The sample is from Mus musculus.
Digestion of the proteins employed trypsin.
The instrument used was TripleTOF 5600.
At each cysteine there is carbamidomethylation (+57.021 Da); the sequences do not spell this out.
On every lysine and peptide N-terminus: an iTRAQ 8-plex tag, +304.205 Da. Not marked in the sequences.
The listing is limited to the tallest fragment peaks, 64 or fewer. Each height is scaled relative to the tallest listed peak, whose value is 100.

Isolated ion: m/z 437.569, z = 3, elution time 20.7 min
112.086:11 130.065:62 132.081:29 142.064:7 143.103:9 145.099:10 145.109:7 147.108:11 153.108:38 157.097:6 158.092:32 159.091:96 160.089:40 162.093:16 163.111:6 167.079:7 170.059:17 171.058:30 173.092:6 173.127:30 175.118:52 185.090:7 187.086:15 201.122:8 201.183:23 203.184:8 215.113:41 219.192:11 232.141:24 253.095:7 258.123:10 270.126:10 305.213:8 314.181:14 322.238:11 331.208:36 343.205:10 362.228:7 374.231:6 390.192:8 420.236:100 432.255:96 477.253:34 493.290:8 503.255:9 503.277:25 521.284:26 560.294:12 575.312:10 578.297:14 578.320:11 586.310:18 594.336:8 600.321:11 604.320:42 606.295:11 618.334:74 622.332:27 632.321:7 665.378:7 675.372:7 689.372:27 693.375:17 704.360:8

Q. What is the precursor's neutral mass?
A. 1309.685 Da; that is (m/z − 1.00728) times 3.

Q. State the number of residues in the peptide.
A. A total of 9 residues.

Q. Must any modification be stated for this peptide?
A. No, there is none to report.

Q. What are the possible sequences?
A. DTTAWTVGR
Confidence: very strong, 99%
Other candidates: n/a

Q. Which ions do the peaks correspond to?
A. 175.118 y1, 232.141 y2, 331.208 y3, 432.255 y4, 618.334 y5, 689.372 y6, 420.236 b1, 521.284 b2, 622.332 b3, 693.375 b4, 158.092 y1-NH3, 215.113 y2-NH3, 314.181 y3-NH3, 600.321 y5-H2O, 503.277 b2-H2O, 604.320 b3-H2O, 493.290 a2, 594.336 a3, 665.378 a4, 157.097 int. VG, 173.092 int. TA, 173.127 int. TV-CO, 201.122 int. TV, 258.123 int. AW, 112.086 imm R-NH3, 159.091 imm W, 305.213 tag ion

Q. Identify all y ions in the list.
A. y1, y2, y3, y4, y5 and y6.

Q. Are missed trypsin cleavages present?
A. Zero.

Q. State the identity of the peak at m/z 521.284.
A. The peak at m/z 521.284 comes from b2, that is, the first 2 residues (DT), charge 1+.